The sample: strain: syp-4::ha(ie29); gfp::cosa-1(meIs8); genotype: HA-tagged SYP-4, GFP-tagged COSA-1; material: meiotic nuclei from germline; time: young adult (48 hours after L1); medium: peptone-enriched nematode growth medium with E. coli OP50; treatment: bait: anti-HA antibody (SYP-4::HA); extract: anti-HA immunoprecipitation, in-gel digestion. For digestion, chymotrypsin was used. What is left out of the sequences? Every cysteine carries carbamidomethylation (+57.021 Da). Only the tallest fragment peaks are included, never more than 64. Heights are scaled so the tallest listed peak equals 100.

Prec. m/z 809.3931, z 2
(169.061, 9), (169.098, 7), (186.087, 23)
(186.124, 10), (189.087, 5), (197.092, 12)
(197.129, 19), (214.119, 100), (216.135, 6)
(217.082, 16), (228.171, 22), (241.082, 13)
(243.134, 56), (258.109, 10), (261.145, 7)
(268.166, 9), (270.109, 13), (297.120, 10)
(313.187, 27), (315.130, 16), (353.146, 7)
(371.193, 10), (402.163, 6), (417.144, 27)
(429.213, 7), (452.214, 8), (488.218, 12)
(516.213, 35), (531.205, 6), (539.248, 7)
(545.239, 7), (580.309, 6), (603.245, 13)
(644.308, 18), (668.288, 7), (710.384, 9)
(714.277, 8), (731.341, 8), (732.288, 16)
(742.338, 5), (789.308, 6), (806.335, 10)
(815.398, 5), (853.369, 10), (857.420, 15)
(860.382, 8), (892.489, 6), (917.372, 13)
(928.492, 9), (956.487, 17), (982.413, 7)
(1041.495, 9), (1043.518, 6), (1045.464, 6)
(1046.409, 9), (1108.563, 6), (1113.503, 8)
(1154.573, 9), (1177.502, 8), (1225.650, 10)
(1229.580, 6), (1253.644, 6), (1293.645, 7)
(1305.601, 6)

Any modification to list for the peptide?
Yes, the peptide is modified: oxidation on M8.

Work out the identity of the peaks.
{"y2": 261.145, "y11": 1177.502, "y12": 1305.601, "b2": 214.119, "b3": 313.187, "b7": 710.384, "b8": 857.420, "b8(2+)": 429.213, "b9": 956.487, "b10": 1043.518, "b12": 1229.580, "y2-18": 243.134, "y3-18": 371.193, "y11-64": 1113.503, "b2-17": 197.092, "b9-64": 892.489, "b11-64": 1108.563, "b13-64": 1293.645, "a2": 186.124, "a9": 928.492, "internal PGD": 270.109, "internal EGQ-18": 297.120, "internal EGQ": 315.130, "internal SEGQ": 402.163, "internal PGDM(+15.99)": 417.144, "internal PGDM(+15.99)V": 516.213, "internal PGDM(+15.99)VS": 603.245}

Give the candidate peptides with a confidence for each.
VNVKPGDM(+15.99)VSEGQEL
P(correct): 99%